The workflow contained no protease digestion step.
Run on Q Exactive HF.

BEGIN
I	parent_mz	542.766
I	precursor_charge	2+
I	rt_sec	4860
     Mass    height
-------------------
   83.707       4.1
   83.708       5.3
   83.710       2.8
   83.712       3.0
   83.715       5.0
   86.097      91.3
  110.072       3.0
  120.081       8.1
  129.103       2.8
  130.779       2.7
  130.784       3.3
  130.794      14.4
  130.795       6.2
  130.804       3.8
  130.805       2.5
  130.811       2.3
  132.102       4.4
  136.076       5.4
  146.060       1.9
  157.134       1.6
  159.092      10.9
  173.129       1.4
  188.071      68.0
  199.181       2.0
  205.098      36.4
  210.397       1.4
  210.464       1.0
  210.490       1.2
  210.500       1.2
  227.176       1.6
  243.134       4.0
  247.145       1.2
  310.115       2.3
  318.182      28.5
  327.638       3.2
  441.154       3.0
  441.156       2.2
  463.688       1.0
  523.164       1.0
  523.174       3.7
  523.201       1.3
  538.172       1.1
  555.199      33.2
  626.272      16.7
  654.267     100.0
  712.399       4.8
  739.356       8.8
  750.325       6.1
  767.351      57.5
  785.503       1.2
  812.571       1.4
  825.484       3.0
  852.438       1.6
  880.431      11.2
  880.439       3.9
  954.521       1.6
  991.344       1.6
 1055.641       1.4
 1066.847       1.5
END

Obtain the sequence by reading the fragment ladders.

Neutral mass 1083.517 Da (precursor m/z 542.766, 2+).

Start at 1.007 (a proton) and follow the b series from the N-terminus:
b? 310.115: +309.108 = an open gap
b? 441.154: +131.039 = M
b? 555.199: +114.045 = N
b? 654.267: +99.068 = V
b? 767.351: +113.084 = L/I
b? 880.431: +113.080 = L/I
The last b ion falls 186.08 short of MH+ minus water, which corresponds to W

So far the sequence reads [309.108]MNVLLW, with masses in place of the unread parts. Read L as L or I.

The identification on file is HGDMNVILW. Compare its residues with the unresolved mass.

309.108: HGD, 309.107 by calculation
Calculated mass 1083.517 Da; observed 1083.517 Da.

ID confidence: 99%
Peak identities: 654.267 is b6, 86.097 is imm. L/I, 767.351 is b7, 205.098 is y1, 555.199 is b5, 318.182 is y2, 626.272 is a6, 880.431 is b8, 159.092 is imm. W, 739.356 is a7, 750.325 is b7-NH3, 327.638 is b6++, 441.154 is b4, 110.072 is imm. H, 310.115 is b3, 199.181 is int IL-CO, 852.438 is a8, 227.176 is int IL, 538.172 is b5-NH3